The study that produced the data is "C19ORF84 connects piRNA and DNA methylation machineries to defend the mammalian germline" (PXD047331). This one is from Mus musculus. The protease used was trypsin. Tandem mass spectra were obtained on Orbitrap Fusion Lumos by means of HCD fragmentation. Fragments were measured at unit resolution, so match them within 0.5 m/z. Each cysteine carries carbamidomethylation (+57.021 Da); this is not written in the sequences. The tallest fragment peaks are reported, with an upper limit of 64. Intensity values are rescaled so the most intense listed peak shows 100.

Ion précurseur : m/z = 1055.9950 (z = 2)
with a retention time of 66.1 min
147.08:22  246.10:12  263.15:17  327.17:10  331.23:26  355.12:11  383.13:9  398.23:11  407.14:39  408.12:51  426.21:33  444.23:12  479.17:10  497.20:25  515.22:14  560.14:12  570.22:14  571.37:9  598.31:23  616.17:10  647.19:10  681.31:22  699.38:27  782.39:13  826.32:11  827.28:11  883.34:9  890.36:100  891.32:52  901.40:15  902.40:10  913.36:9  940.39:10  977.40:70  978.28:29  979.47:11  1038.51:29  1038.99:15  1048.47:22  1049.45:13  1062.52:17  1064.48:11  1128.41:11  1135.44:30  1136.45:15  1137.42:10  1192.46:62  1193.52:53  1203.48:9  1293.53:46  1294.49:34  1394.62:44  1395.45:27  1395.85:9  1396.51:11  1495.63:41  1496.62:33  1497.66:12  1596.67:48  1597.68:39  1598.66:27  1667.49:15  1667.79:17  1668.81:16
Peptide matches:
1. ATVTAATTTTGSASPGEM(+15.99)EPSK, probability 99%
Mods: oxidation on M18
Theoretical neutral mass: 2109.9736 Da
Share of listed intensity explained: 69%
Backbone bonds with an ion: 12 of 21
Protein match: Lysine-specific histone demethylase 1B (Kdm1b, Q8CIG3)
Protein's organism: Mus musculus
Measured neutral mass: 2109.975 Da
Order taken from the database: A1-A5, P15-E19, P20-S21
Ions assigned: [(147.08, "y1"), (331.23, "y3"), (355.12, "b4-H2O"), (426.21, "b5-H2O"), (444.23, "b5"), (497.20, "b6-H2O"), (515.22, "b6"), (598.31, "b7-H2O"), (616.17, "b7"), (647.19, "y13++"), (699.38, "b8-H2O"), (890.36, "y8"), (891.32, "y8 M+1"), (901.40, "b10-H2O"), (902.40, "b10-H2O M+1"), (977.40, "y9"), (978.28, "y9 M+1"), (1048.47, "y10"), (1049.45, "y10 M+1"), (1135.44, "y11"), (1136.45, "y11 M+1"), (1192.46, "y12"), (1193.52, "y12 M+1"), (1203.48, "b14-H2O"), (1293.53, "y13"), (1294.49, "y13 M+1"), (1394.62, "y14"), (1395.45, "y14 M+1"), (1495.63, "y15"), (1496.62, "y15 M+1"), (1596.67, "y16"), (1597.68, "y16 M+1"), (1667.79, "y17"), (1668.81, "y17 M+1")]